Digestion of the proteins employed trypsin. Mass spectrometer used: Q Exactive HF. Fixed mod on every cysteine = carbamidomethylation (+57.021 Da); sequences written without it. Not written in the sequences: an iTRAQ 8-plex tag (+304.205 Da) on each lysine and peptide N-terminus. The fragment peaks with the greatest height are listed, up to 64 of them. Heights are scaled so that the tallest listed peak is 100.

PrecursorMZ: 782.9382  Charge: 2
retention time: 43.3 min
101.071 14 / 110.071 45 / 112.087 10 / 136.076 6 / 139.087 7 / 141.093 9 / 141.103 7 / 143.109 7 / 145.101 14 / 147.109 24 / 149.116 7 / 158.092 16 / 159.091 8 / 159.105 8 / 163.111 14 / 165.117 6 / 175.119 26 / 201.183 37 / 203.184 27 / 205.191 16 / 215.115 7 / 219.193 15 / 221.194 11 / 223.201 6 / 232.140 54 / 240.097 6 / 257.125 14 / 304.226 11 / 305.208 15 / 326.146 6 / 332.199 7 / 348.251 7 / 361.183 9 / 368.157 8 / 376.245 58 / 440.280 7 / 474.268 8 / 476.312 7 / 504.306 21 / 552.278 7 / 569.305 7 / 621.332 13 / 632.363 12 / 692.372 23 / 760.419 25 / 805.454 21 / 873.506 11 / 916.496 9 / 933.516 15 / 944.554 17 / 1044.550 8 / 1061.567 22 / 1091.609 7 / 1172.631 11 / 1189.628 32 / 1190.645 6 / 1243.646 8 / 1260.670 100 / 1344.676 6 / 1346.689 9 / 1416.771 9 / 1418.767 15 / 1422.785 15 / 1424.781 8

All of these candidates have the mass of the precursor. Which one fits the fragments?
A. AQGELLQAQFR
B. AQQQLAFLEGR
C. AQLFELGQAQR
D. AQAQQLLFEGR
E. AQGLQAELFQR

B = AQQQLAFLEGR. b and y ions with a match: 5 for A, 17 for B, 5 for C, 9 for D and 7 for E.

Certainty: almost certain, 99%
Matched peaks: imm. Q at 101.071 | imm. R-NH3 at 112.087 | y1-NH3 at 158.092 | y1 at 175.119 | y2-NH3 at 215.115 | y2 at 232.140 | int(QQ) at 257.125 | a1 at 348.251 | y3 at 361.183 | b1 at 376.245 | y4 at 474.268 | a2 at 476.312 | b2 at 504.306 | y5 at 621.332 | b3 at 632.363 | y6 at 692.372 | b4 at 760.419 | y7 at 805.454 | b5 at 873.506 | y8-NH3 at 916.496 | y8 at 933.516 | b6 at 944.554 | y9-NH3 at 1044.550 | y9 at 1061.567 | b7 at 1091.609 | y10 at 1189.628